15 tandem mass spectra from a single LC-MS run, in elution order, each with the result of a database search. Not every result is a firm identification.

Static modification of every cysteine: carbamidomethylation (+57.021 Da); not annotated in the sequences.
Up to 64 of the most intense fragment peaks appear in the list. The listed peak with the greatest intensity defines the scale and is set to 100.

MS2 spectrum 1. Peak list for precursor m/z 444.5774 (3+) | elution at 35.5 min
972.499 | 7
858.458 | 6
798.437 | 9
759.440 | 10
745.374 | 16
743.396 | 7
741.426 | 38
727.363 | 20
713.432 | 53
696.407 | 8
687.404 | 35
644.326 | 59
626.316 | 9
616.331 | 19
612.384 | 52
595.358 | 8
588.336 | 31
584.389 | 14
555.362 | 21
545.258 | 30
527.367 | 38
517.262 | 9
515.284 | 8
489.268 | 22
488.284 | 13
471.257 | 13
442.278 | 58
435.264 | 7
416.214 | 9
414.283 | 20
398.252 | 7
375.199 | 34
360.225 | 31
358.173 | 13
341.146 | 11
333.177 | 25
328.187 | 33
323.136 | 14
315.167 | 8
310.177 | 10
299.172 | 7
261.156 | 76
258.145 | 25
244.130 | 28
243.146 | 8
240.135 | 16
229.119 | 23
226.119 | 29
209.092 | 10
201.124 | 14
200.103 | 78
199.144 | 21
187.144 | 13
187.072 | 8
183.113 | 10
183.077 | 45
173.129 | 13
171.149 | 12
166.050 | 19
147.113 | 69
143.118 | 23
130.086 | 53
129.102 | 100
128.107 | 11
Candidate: VTDK[+14.0157]GEVTINNK
Assignment confidence: moderate, 75%
Not ruled out: VTD[+14.0157]KGEVTINNK (very weak, 10%)
The site of the modification is ambiguous.
Source protein: Outer membrane autotransporter barrel domain protein (HMPREF0397_1639, D5REK4) | Organism: Fusobacterium nucleatum
Ion assignments (top candidate):
y1: 147.113
y2: 261.156
y3: 375.199
y4: 488.284
b2: 201.124
b5: 515.284
b5^2: 258.145
b6: 644.326
b7: 743.396
y1-18: 129.102
y1-17: 130.086
y2-18: 243.146
y2-17: 244.130
y3-17: 358.173
y4-17: 471.257
b2-18: 183.113
b6-18: 626.316
a2: 173.129
a6: 616.331
internal-DK[+14.0157]G: 315.167
internal-TDK[+14.0157]G: 416.214

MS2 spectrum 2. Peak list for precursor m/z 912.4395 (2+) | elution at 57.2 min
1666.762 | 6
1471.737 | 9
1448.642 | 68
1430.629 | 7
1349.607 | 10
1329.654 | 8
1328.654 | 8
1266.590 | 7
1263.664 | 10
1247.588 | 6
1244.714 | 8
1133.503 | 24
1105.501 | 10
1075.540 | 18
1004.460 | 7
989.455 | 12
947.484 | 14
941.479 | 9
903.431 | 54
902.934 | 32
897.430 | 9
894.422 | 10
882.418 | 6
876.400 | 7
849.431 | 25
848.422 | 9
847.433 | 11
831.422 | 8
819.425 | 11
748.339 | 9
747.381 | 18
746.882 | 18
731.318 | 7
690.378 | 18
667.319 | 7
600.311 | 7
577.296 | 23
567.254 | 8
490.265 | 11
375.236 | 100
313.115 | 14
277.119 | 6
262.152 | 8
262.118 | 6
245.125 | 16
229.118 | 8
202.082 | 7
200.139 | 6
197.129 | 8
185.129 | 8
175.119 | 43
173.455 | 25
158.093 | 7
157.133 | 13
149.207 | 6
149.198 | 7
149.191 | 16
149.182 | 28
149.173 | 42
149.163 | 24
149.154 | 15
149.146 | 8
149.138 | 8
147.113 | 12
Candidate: GGSEFNRQQEISDISR selected as M+1
Assignment confidence: very strong, 99%
Formula: C74H119N25O29 | Source protein: Replicative DNA helicase (dnaB, D5RCV0) | Organism: Fusobacterium nucleatum
Ion assignments:
y1: 175.119
y2: 262.152
y3: 375.236
y4: 490.265
y5: 577.296
y6: 690.378
y7: 819.425
y8: 947.484
y9: 1075.540
y12^2: 746.882
b3: 202.082
b7: 748.339
b8: 876.400
b9: 1004.460
b10: 1133.503
b10^2: 567.254
b12^2: 667.319
b13: 1448.642
y1-17: 158.093
y2-17: 245.125
y11-17: 1328.654
b4-18: 313.115
b7-17: 731.318
b13-18: 1430.629
a10: 1105.501
precursor-18^2: 902.934
precursor-17^2: 903.431
internal-DI: 229.118
internal-FN: 262.118
internal-EF: 277.119
y12^2 isotope: 747.381
y11-17 isotope: 1329.654

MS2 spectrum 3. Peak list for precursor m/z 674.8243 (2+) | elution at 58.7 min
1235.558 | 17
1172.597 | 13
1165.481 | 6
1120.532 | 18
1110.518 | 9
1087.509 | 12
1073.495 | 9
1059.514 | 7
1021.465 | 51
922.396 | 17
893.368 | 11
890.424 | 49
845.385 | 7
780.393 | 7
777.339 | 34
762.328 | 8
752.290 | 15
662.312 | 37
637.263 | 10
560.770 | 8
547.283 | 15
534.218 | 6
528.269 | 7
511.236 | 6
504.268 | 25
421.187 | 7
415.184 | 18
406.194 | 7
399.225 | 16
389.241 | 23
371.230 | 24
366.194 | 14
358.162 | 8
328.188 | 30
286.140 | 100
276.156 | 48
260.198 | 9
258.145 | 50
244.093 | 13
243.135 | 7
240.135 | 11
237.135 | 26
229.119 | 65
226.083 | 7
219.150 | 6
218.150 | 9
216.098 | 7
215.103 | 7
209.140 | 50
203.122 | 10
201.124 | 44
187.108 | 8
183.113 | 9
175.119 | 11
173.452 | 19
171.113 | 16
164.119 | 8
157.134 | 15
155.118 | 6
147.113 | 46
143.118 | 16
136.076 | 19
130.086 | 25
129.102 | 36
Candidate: IDVMLDDRDEK
Assignment confidence: very strong, 99%
Formula: C55H93N15O22S | Source protein: Proline--tRNA ligase (proS, Q8RIE2) | Organism: Fusobacterium nucleatum
Ion assignments:
y1: 147.113
y2: 276.156
y4: 547.283
y5: 662.312
y6: 777.339
y7: 890.424
y8: 1021.465
y8^2: 511.236
y9: 1120.532
y9^2: 560.770
y10: 1235.558
b2: 229.119
b3: 328.188
b9: 1073.495
y1-18: 129.102
y1-17: 130.086
y2-18: 258.145
a2: 201.124
internal-DV-28: 187.108
internal-DV: 215.103

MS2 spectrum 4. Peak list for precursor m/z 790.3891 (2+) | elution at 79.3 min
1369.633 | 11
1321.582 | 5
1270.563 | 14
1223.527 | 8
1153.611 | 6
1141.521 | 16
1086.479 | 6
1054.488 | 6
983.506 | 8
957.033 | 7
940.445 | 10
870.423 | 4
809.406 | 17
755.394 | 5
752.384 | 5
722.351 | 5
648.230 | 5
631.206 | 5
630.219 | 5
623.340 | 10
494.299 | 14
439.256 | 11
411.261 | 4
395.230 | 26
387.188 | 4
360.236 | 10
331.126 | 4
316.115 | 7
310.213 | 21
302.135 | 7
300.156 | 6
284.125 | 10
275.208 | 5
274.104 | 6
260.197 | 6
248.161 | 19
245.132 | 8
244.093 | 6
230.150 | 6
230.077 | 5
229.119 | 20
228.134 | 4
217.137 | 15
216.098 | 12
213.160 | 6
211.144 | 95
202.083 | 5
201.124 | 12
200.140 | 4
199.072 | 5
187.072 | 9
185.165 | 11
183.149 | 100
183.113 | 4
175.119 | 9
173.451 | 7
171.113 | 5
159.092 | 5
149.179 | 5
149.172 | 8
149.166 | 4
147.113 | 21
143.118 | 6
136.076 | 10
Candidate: PLVESNMGEEVFTK
Assignment confidence: very strong, 99%
Formula: C69H110N16O24S | Source protein: DUF5105 domain-containing protein (HMPREF0397_0337, D5RAV2) | Organism: Fusobacterium nucleatum
Ion assignments:
y1: 147.113
y2: 248.161
y3: 395.230
y4: 494.299
y5: 623.340
y6: 752.384
y7: 809.406
y8: 940.445
y9: 1054.488
y10: 1141.521
y11: 1270.563
y12: 1369.633
b2: 211.144
b3: 310.213
b4: 439.256
b10: 1086.479
y2-18: 230.150
a2: 183.149
a4: 411.261
internal-LV-28: 185.165
internal-GE: 187.072
internal-VE-28: 201.124
internal-SN: 202.083
internal-LV: 213.160
internal-VE: 229.119
internal-GEE: 316.115
internal-ESN: 331.126

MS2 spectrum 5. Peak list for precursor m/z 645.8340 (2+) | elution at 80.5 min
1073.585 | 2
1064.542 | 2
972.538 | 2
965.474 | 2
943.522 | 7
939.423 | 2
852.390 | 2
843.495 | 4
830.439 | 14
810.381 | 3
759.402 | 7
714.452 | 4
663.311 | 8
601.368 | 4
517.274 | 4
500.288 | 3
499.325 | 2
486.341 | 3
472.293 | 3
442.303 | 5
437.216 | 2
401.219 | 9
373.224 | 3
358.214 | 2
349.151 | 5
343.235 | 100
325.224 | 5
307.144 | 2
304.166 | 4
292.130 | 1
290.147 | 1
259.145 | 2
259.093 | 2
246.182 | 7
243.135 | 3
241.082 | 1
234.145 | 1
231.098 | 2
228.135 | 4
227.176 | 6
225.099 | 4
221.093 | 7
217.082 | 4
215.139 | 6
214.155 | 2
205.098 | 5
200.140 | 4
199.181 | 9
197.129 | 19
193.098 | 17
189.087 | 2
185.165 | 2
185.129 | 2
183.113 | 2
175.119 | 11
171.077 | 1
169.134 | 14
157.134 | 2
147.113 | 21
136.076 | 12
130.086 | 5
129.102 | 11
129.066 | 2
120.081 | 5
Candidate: TDTEEIDVLVR selected as M+1
Assignment confidence: strong, 90%
Formula: C54H92N14O22 | Source protein: RND transporter, HAE1/HME family, permease protein (HMPREF0397_1742, D5REV7) | Organism: Fusobacterium nucleatum
Ion assignments:
y1: 175.119
y4: 486.341
y5: 601.368
y6: 714.452
y7: 843.495
y8: 972.538
y9: 1073.585
b2: 217.082
a2: 189.087

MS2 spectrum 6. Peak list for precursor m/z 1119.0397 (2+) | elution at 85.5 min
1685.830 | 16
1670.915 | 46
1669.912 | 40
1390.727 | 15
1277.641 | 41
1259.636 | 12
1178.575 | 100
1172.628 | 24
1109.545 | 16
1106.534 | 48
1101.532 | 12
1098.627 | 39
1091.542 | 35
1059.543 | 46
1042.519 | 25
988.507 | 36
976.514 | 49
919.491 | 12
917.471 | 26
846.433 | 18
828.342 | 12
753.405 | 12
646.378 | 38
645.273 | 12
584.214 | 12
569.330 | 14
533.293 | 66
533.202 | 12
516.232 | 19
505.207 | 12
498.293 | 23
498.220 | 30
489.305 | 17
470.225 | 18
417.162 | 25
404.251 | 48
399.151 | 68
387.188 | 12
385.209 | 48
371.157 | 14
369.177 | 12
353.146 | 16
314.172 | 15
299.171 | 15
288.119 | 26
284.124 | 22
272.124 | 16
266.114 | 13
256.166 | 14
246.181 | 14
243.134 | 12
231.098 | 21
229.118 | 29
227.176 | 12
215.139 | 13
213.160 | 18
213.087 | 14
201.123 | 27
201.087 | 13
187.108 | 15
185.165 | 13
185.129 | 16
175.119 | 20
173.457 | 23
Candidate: ETADVENSLVSN[+0.9840]GCIIEGTVK selected as M+1
Assignment confidence: strong, 90%
Formula: C92H154N24O38S | Source protein: Glucose-1-phosphate adenylyltransferase, GlgD subunit (glgD, D5RDM0) | Organism: Fusobacterium nucleatum
Ion assignments:
y2: 246.181
y4: 404.251
y5: 533.293
y6: 646.378
y8: 919.491
y9: 976.514
y10: 1091.542
y11: 1178.575
y12: 1277.641
y13: 1390.727
b2: 231.098
b4: 417.162
b5: 516.232
b6: 645.273
y12-18: 1259.636
b2-18: 213.087
b3-18: 284.124
b4-18: 399.151
b5-18: 498.220
b8-18: 828.342
internal-LV-28: 185.165
internal-VS: 187.108
internal-SL: 201.123
internal-LV: 213.160
internal-IE-28: 215.139
internal-II: 227.176
internal-VE: 229.118
internal-IE: 243.134
internal-TAD: 288.119
internal-TADV: 387.188

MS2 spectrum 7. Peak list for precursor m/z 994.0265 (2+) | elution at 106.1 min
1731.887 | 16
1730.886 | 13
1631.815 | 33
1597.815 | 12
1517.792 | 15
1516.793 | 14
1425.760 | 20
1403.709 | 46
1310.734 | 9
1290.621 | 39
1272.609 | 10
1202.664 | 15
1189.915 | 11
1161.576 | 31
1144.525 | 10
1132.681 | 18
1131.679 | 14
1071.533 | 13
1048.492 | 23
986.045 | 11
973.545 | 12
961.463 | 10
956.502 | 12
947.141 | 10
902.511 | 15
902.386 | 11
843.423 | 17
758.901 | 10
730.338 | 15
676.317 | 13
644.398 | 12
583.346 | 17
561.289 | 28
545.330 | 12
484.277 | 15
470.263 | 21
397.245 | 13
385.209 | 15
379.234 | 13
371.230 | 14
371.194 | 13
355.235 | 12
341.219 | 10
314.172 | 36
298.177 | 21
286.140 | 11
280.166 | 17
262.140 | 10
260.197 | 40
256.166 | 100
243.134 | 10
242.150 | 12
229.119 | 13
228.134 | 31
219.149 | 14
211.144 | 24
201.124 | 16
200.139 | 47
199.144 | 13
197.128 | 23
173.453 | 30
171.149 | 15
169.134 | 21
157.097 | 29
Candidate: GVVVDILELSREN[+0.9840]GDELK selected as M+1
Assignment confidence: moderate, 75%
Ion assignments:
y2: 260.197
y5: 561.289
y6: 676.317
y8: 961.463
y9: 1048.492
y10: 1161.576
y11: 1290.621
y12: 1403.709
y13: 1516.793
y13^2: 758.901
y14: 1631.815
y15: 1730.886
b2: 157.097
b3: 256.166
b4: 355.235
b5: 470.263
b6: 583.346
b12: 1310.734
b13: 1425.760
b15: 1597.815
y3-18: 371.230
y11-18: 1272.609
y17-17^2: 956.502
internal-VV-28: 171.149
internal-VV: 199.144
internal-LS: 201.124
internal-DI: 229.119
internal-LE: 243.134
internal-VVD: 314.172
y13 isotope: 1517.792
y15 isotope: 1731.887

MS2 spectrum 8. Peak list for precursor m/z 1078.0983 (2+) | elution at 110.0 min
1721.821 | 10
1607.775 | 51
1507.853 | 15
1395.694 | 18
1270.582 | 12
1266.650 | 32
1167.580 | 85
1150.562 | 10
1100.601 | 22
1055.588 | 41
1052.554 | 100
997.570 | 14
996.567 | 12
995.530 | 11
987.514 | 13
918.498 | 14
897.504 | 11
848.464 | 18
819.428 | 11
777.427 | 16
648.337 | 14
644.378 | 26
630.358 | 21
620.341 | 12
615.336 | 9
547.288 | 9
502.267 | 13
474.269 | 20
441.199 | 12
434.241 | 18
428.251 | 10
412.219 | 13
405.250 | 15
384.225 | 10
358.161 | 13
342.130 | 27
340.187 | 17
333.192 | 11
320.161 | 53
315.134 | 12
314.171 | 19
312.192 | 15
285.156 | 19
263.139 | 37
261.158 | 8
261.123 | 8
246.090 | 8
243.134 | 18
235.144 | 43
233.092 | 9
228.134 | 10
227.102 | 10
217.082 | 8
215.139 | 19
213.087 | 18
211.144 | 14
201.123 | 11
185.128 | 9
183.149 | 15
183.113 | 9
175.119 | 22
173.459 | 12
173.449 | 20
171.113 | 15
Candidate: KLAN[+0.9840]GYPEIIPLSNPITWK
Assignment confidence: moderate, 80%
Ion assignments:
y2: 333.192
y3: 434.241
y5: 644.378
y9: 1055.588
y13: 1507.853
b4: 428.251
b6: 648.337
b9: 987.514
b10: 1100.601
a6: 620.341

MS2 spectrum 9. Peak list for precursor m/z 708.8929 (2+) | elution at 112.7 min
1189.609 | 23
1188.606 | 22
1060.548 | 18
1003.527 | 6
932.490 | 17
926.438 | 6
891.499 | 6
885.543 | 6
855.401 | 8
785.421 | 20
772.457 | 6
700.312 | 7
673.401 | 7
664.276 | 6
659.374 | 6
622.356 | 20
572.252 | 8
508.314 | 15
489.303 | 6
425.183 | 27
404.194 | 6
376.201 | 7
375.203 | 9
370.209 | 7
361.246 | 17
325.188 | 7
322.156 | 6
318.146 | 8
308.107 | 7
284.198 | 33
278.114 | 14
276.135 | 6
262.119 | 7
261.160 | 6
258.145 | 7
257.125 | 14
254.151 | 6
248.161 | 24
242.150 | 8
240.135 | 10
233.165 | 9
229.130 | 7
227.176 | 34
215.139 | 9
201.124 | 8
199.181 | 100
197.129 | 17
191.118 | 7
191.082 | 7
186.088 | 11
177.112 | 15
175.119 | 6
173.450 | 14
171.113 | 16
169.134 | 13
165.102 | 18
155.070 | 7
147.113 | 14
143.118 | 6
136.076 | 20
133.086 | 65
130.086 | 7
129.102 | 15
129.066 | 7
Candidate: ILGAGAFYNFITK selected as M+2
Assignment confidence: very strong, 99%
Formula: C69H103N15O17 | Source protein: DHHA1 domain protein (HMPREF0397_1870, D5RF85) | Organism: Fusobacterium nucleatum
Ion assignments:
y1: 147.113
y2: 248.161
y3: 361.246
y4: 508.314
y5: 622.356
y6: 785.421
y7: 932.490
y8: 1003.527
y9: 1060.548
y11: 1188.606
b2: 227.176
b3: 284.198
y1-18: 129.102
y1-17: 130.086
a2: 199.181
internal-GA: 129.066
internal-LG-28: 143.118
internal-LG: 171.113
internal-GAG: 186.088
internal-IT-18: 197.129
internal-IT: 215.139
internal-FI-28: 233.165
internal-LGA: 242.150
internal-GAGA: 257.125
internal-FI: 261.160
internal-NF: 262.119
internal-GAF: 276.135
internal-YN: 278.114
internal-NFI: 375.203
internal-FYN: 425.183
internal-FYNF: 572.252
imm(Y): 136.076
y11 isotope: 1189.609

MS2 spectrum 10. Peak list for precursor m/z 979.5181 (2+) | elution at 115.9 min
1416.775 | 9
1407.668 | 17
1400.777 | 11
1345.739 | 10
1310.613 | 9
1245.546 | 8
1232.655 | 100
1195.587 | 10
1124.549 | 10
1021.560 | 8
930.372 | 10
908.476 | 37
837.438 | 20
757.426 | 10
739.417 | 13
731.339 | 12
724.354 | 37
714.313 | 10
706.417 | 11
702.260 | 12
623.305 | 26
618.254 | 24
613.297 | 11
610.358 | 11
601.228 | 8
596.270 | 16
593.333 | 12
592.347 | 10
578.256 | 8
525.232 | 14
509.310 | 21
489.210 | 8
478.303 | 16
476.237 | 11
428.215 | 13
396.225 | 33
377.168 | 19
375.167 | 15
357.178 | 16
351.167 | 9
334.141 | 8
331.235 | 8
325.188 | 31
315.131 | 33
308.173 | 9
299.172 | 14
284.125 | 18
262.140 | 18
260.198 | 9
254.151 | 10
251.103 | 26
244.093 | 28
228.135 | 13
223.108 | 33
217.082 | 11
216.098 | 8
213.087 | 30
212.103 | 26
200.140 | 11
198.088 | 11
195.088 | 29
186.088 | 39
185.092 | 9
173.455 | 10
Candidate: ANLN[+0.9840]QAIPNIALTFVDDK
Assignment confidence: strong, 90%
Not ruled out: ANLNQ[+0.9840]AIPNIALTFVDDK (very weak, 5%)
The site of the modification is ambiguous.
Formula: C87H140N22O29 | Source protein: Outer membrane protein transport protein, Ompp1/FadL/TodX family (HMPREF0397_0080, D5RA45) | Organism: Fusobacterium nucleatum
Ion assignments (top candidate):
y2: 262.140
y3: 377.168
y4: 476.237
y5: 623.305
y6: 724.354
y7: 837.438
y8: 908.476
y9: 1021.560
y11: 1232.655
y12: 1345.739
y13: 1416.775
b2: 186.088
b3: 299.172
b6: 613.297
b5-17: 525.232
b6-17: 596.270
internal-N[+0.9840]QA: 315.131
internal-IPN: 325.188
internal-LN[+0.9840]Q: 357.178
internal-AIPN: 396.225
internal-LN[+0.9840]QA: 428.215
internal-PNIAL: 509.310
internal-PNIALT: 610.358

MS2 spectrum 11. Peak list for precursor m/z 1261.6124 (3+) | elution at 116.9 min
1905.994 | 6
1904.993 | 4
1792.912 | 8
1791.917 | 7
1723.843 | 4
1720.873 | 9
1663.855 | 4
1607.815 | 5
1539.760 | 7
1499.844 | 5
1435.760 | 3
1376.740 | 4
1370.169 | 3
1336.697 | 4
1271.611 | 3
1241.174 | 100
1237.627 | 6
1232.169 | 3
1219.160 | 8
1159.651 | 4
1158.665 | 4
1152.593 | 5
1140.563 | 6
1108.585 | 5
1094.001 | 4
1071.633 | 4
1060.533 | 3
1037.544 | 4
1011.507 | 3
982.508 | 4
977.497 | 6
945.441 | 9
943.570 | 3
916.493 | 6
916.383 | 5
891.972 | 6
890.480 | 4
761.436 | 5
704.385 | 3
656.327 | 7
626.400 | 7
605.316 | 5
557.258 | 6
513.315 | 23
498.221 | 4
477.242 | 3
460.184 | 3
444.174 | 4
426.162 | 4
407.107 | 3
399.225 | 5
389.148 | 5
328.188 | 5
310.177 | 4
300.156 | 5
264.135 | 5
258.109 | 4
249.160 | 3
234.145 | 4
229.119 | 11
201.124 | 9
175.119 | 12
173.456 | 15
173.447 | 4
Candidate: EVVAGQECGLGVENFNDIKDGDVVEAFEMVEVKR selected as M+1
Assignment confidence: strong, 90%
Formula: C162H257N43O57S2 | Source protein: Translation initiation factor IF-2 (infB, Q8R5Z1) | Organism: Fusobacterium nucleatum
Ion assignments:
y1: 175.119
y6: 761.436
y7: 890.480
y8: 1037.544
y9: 1108.585
y10: 1237.627
y11: 1336.697
y12: 1435.760
y14: 1607.815
y17^2: 982.508
y24^2: 1370.169
b2: 229.119
b3: 328.188
b4: 399.225
y4-18: 513.315
b3-18: 310.177
a2: 201.124
internal-VEA: 300.156
internal-ECGL: 460.184

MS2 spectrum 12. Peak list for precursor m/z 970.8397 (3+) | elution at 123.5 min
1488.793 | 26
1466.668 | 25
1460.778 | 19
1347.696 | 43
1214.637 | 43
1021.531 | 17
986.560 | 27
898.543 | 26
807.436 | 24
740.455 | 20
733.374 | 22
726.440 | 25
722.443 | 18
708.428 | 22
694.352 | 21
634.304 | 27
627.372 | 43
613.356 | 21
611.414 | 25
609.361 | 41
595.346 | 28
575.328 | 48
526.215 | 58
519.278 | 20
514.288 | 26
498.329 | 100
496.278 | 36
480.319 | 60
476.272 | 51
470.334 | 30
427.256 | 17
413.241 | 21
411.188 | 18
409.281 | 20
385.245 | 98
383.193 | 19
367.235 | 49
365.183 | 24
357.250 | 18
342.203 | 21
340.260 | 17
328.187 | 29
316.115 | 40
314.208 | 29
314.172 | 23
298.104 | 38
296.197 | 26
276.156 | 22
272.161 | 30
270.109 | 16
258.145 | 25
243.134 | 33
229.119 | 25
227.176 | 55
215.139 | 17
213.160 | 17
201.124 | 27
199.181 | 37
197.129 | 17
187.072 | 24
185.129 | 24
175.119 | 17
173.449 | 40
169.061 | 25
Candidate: EGELDVIIIDSQHITDSNLEIVSIEK selected as M+1
Assignment confidence: weak, 60%
Ion assignments:
y2: 276.156
y4: 476.272
y12: 1347.696
y13: 1460.778
b2: 187.072
b3: 316.115
y2-18: 258.145
y9-17^2: 514.288
b2-18: 169.061
b3-18: 298.104
b4-18: 411.188
b5-18: 526.215

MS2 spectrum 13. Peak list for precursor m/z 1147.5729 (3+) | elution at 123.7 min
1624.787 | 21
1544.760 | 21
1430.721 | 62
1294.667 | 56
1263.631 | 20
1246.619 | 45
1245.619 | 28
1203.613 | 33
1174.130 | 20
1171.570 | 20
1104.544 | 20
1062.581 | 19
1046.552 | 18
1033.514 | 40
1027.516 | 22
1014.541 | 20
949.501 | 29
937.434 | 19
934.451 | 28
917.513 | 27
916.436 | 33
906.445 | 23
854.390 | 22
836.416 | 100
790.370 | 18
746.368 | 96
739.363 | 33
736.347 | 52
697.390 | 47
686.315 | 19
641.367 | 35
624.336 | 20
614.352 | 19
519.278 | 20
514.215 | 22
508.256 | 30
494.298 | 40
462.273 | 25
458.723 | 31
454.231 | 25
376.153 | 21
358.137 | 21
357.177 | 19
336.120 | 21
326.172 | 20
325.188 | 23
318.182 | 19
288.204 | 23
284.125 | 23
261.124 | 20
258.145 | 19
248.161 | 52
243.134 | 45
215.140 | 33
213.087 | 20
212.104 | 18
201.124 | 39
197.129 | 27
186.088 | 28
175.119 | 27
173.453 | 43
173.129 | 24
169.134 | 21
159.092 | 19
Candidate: GLPPGPICNPTVSSVNAAYNPADTEYLFFVTK selected as M+1
Assignment confidence: strong, 85%
Formula: C157H235N37O48S | Source protein: Endolytic murein transglycosylase (mltG, D5RDE2) | Organism: Fusobacterium nucleatum
Ion assignments:
y2: 248.161
y4: 494.298
y5: 641.367
y7: 917.513
y8: 1046.552
y12: 1430.721
y13: 1544.760
b9: 906.445
b11: 1104.544
b12: 1203.613
y5-17: 624.336
y10-17: 1245.619
y16-18^2: 916.436
internal-PAD: 284.125
internal-PPGPI: 462.273
internal-PADTE: 514.215
y10-17 isotope: 1246.619

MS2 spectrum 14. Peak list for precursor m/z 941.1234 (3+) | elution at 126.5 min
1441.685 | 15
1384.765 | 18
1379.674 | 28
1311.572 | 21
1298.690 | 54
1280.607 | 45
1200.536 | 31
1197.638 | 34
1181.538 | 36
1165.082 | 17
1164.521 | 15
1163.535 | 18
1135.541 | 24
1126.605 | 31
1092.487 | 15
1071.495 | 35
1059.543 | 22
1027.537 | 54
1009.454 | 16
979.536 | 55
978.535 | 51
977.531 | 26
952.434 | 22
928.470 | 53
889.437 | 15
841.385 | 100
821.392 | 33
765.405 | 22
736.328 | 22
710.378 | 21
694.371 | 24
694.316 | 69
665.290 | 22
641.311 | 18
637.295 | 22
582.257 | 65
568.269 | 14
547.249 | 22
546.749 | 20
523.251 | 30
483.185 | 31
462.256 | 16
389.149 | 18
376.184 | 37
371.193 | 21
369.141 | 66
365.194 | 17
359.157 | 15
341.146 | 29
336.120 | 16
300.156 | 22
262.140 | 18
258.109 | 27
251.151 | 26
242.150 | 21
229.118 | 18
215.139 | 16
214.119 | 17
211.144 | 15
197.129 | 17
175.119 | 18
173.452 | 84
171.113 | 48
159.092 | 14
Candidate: LHNIDNNMGTAVVIQEMVFGNFNDK selected as M+1
Assignment confidence: very strong, 99%
Formula: C122H190N34O39S2 | Source protein: Pyruvate, phosphate dikinase (ppdK, D5RDT8) | Organism: Fusobacterium nucleatum
Ion assignments:
y2: 262.140
y3: 376.184
y4: 523.251
y5: 637.295
y6: 694.316
y7: 841.385
y9: 1071.495
y10: 1200.536
y12: 1441.685
b2: 251.151
b3: 365.194
b7: 821.392
b8: 952.434
b9: 1009.454
b11: 1181.538
b12: 1280.607
b13: 1379.674
y3-17: 359.157
y11-17: 1311.572
b10-18: 1092.487
b10-18^2: 546.749
b11-18: 1163.535
b11-17: 1164.521
internal-AV: 171.113
internal-ID: 229.118
internal-IQ: 242.150
internal-QE: 258.109
internal-IQE: 371.193
internal-QEM: 389.149
b10-18^2 isotope: 547.249

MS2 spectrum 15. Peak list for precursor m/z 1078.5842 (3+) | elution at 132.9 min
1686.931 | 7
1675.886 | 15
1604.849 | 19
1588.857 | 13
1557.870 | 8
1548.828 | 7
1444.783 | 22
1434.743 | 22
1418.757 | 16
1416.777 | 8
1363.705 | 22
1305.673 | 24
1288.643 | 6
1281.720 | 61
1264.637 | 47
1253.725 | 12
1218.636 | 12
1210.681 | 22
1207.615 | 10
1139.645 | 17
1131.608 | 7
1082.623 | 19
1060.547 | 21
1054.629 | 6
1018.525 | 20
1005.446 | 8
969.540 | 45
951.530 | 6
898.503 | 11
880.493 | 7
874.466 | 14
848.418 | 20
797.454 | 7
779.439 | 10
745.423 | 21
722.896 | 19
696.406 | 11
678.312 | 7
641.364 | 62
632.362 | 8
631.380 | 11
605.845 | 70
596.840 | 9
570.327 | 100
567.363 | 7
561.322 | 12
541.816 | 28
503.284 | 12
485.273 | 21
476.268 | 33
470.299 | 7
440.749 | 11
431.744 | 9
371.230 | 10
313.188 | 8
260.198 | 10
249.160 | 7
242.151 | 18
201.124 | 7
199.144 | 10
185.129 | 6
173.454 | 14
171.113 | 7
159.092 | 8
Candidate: RPTVLETTALGAAYLAGLAVGFWENKNEIK selected as M+1
Assignment confidence: very strong, 99%
Formula: C148H234N38O43 | Source protein: Glycerol kinase (glpK, Q8RHZ9) | Organism: Fusobacterium nucleatum
Ion assignments:
y2: 260.198
y4: 503.284
y5: 631.380
y6: 745.423
y7: 874.466
y8: 1060.547
y9: 1207.615
y10: 1264.637
y11: 1363.705
y12: 1434.743
y14: 1604.849
y15: 1675.886
b5: 567.363
b6: 696.406
b7: 797.454
b8: 898.503
b9: 969.540
b9^2: 485.273
b10: 1082.623
b10^2: 541.816
b11: 1139.645
b11^2: 570.327
b12: 1210.681
b12^2: 605.845
b13: 1281.720
b13^2: 641.364
b14: 1444.783
b14^2: 722.896
b15: 1557.870
b15^2: 779.439
y3-18: 371.230
b8-18: 880.493
b8-18^2: 440.749
b9-18: 951.530
b9-18^2: 476.268
b11-18^2: 561.322
b12-18^2: 596.840
b13-18^2: 632.362
a10: 1054.629
a13: 1253.725
internal-LG: 171.113
internal-AL: 185.129
internal-TV: 201.124
internal-ALG: 242.151
internal-ALGA: 313.188
imm(W): 159.092

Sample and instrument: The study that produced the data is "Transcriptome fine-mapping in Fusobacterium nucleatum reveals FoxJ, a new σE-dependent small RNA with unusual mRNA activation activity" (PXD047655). The sample analysed here came from Fusobacterium nucleatum subsp. nucleatum ATCC 23726. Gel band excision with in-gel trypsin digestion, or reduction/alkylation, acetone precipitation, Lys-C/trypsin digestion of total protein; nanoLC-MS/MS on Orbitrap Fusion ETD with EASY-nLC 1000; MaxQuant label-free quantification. Experimental condition: strain: ATCC 23726; material: cells; genome: NZ_CP028109.1. The protein sample was treated with trypsin for digestion. Instrument = Orbitrap Fusion; fragmentation = HCD.